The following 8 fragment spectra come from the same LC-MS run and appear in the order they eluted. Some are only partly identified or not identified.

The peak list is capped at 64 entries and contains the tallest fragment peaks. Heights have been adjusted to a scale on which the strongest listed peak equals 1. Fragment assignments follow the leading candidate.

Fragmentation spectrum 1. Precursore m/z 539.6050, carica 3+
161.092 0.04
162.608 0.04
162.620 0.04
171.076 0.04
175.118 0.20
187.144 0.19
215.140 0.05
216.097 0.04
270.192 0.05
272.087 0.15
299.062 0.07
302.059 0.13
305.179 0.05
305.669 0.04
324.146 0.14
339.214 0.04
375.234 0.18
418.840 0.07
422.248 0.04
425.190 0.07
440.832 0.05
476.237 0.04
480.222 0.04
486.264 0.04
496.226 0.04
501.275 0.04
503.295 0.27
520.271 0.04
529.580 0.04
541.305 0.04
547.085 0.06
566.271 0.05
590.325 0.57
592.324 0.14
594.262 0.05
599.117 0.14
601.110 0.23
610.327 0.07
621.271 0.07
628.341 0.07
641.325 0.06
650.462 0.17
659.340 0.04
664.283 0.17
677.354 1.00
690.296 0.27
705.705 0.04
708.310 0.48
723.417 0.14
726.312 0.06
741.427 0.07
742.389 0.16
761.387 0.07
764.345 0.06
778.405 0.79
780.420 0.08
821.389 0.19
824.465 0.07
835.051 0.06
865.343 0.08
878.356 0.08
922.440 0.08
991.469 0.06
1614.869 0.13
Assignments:
  677.354 y6
  778.405 y7
  590.325 y5
  708.310 b6-H2O
  503.295 y4
  175.118 y1
  821.389 b7-H2O
  187.144 internal-LT-CO
  375.234 y3
  922.440 b8-H2O
  621.271 b5-H2O
  628.341 b6-H3PO4
  741.427 b7-H3PO4
  726.312 b6
  270.192 b2
  215.140 internal-LT
  659.340 y6-H2O
  486.264 y4-NH3
  541.305 b5-H3PO4
  339.214 b3-H3PO4
  216.097 internal-SQ
Ranking:
  RLS(+79.97)TTSLTSSQSLR (prob. 80%)
  RLST(+79.97)TSLTSSQSLR (prob. 15%)
The doubt is over which residue is modified.

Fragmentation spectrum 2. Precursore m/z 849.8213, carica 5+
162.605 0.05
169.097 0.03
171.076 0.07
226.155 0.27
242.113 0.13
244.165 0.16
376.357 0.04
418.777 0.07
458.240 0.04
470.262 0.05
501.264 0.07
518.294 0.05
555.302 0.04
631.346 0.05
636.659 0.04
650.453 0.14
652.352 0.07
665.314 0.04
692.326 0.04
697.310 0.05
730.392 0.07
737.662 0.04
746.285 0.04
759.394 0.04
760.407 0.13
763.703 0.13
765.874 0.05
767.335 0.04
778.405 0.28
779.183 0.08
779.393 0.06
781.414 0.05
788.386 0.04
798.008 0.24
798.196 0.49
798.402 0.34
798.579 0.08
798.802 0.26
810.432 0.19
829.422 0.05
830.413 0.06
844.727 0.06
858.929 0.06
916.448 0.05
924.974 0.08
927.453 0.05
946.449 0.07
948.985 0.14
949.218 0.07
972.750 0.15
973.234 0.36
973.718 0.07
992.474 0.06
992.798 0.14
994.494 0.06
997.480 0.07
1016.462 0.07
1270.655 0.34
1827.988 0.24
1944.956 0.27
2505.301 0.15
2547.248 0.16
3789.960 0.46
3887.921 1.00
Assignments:
  3887.921 y37-H3PO4
  1944.956 y36++
  226.155 y2-H2O
  1827.988 y18
  810.432 y8
  244.165 y2
  2505.301 y24
  760.407 y22+++
  242.113 b3-H2O
  730.392 y14++
  171.076 b2-H2O
  518.294 y10++
  470.262 y4
  631.346 y12++
Ranking:
  STAPPPPS(+79.97)PEPKPPVT(+79.97)PEPEPKPAVTPTPEPKPAATPEPK (prob. 50%)
  S(+79.97)TAPPPPS(+79.97)PEPKPPVTPEPEPKPAVTPTPEPKPAATPEPK (prob. 15%)
  S(+79.97)TAPPPPSPEPKPPVT(+79.97)PEPEPKPAVTPTPEPKPAATPEPK (prob. 5%)
  ST(+79.97)APPPPS(+79.97)PEPKPPVTPEPEPKPAVTPTPEPKPAATPEPK (prob. 5%)
The doubt is over which residue is modified.

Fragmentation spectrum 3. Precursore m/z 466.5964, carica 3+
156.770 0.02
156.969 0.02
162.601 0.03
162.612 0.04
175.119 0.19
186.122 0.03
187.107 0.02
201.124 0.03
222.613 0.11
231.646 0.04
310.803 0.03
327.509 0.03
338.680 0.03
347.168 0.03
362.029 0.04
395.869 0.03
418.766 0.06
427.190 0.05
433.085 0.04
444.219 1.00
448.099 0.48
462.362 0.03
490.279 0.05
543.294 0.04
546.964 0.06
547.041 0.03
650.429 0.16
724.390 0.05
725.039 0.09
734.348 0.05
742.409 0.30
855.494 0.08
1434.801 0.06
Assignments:
  444.219 y4
  742.409 b7
  175.119 y1
  222.613 y4++
  855.494 b8
  427.190 y4-NH3
  543.294 y5
  347.168 y3
Ranking:
  NKDLTLGLVPGDR (prob. 90%)
Mods: none; Mass error: -0.0 ppm; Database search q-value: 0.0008

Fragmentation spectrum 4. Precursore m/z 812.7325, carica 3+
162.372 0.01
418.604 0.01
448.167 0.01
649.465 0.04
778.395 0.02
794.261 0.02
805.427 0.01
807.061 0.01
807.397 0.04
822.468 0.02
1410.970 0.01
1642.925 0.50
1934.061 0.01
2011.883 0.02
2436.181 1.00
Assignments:
  2436.181 precursor
  1642.925 y14
  807.397 precursor-NH3+++ 13C
  794.261 b7
  807.061 precursor-NH3+++
  448.167 b4
Ranking:
  NMMAAC(+57.02)DPRHGRYLTVAAVFR (prob. 60%)

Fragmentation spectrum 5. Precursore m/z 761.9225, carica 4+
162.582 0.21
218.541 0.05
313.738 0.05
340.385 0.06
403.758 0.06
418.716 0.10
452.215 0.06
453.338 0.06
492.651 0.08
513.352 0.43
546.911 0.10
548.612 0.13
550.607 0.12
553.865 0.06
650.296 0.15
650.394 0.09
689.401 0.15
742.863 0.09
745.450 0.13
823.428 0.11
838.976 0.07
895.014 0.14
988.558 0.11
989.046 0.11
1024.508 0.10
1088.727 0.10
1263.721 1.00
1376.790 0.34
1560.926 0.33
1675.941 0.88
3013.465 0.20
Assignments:
  1263.721 y11
  1675.941 y15
  513.352 y4
  1376.790 y12
  1560.926 y14
  895.014 y16++
  745.450 y13++
  988.558 b20++
Ranking:
  KEGNASGVTLLDALDAILPPSRPTDKPLR (prob. 90%)
Mods: none; Mass error: -1.9 ppm; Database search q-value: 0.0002

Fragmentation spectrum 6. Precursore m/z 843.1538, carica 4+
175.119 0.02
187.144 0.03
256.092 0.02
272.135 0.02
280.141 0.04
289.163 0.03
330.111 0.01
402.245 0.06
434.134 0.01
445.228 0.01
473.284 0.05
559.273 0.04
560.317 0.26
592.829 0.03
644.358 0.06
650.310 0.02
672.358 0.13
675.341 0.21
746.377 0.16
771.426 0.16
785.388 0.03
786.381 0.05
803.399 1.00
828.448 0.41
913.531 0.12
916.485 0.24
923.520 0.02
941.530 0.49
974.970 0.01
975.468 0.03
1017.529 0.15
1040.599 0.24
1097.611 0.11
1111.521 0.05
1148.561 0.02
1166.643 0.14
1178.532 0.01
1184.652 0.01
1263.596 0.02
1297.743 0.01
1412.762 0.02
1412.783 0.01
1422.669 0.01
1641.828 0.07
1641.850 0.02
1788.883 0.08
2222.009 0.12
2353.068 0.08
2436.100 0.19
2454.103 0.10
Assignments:
  803.399 y8
  941.530 b9
  828.448 b8
  560.317 y5
  916.485 y9
  1040.599 b10
  675.341 y6
  2436.100 b23-H2O
  746.377 y7
  771.426 b7
  1017.529 y10
  1166.643 b12-H2O
  672.358 b6
  2222.009 b21
  913.531 a9
  1097.611 b11
  2454.103 b23
  2353.068 b22
  1788.883 b17
  1641.828 b16
  402.245 y3
  644.358 a6
  786.381 y8-NH3
  1111.521 b21++
  473.284 y4
  559.273 b5
  280.141 b5++
  289.163 y2
  785.388 y8-H2O
  592.829 b12++
  1148.561 y11
  175.119 y1
  650.310 b18+++
  1412.762 b14
  272.135 y2-NH3
  1263.596 y12
  923.520 b9-H2O
  1184.652 b12
  1297.743 b13
  434.134 internal-C(+57.02)GTD
  974.970 b18++
  445.228 b4
Ranking:
  HGHLNIVGLVGSIDNDFC(+57.02)GTDMTIGADSALNR (prob. 99%)
Mods: carbamidomethylation on C18; Mass error: -0.5 ppm; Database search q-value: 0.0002

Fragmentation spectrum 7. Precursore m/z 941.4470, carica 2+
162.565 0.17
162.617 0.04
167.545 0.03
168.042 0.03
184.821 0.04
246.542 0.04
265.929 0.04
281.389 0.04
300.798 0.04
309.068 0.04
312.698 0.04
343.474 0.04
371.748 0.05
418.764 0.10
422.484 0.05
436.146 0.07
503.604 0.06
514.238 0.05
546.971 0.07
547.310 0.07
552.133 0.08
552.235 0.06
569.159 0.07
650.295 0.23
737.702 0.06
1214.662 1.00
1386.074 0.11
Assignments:
  1214.662 y12
  552.133 b5-NH3
  547.310 y5
  569.159 b5
Ranking:
  QSS(+79.97)ADVPSAAELVSAIEK (prob. 30%)
  QS(+79.97)SADVPSAAELVSAIEK (prob. 25%)
The doubt is over which residue is modified.

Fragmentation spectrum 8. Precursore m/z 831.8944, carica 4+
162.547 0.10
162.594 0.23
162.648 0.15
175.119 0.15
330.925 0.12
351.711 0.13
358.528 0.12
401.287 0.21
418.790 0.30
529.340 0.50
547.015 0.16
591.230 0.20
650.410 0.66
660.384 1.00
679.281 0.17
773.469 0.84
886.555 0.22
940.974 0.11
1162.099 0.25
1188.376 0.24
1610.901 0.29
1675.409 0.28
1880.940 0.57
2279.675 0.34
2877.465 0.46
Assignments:
  660.384 y5
  773.469 y6
  1880.940 y16-H3PO4
  529.340 y4
  1162.099 y20-H3PO4++
  886.555 y7
  401.287 y3
  591.230 b6
  175.119 y1
  940.974 y16-H3PO4++
Ranking:
  AAFDDAIAELDTLSEDS(+79.97)YKDSTLIMQLLR (prob. 35%)
  AAFDDAIAELDTLSEDSYKDS(+79.97)TLIMQLLR (prob. 30%)
  AAFDDAIAELDTLS(+79.97)EDSYKDSTLIMQLLR (prob. 15%)
  AAFDDAIAELDTLSEDSYKDST(+79.97)LIMQLLR (prob. 10%)
The doubt is over which residue is modified.

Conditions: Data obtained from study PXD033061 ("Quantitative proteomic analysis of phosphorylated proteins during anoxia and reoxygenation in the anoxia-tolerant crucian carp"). Taxon: Carassius carassius. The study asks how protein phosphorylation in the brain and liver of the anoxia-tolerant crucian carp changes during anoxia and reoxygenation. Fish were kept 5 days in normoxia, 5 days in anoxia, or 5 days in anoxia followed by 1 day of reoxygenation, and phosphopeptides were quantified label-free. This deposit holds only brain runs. Brain tissue lysed, acetone-precipitated, reduced, alkylated and trypsin-digested; phosphopeptides enriched on TiO2; nano-LC C18 50 cm, 180 min gradient; Q Exactive data-dependent top-10 HCD, label-free quantitation. Conditions of this sample: material: brain; extract: phosphopeptides (TiO2 enrichment). Protease: trypsin. Source instrument: Q Exactive.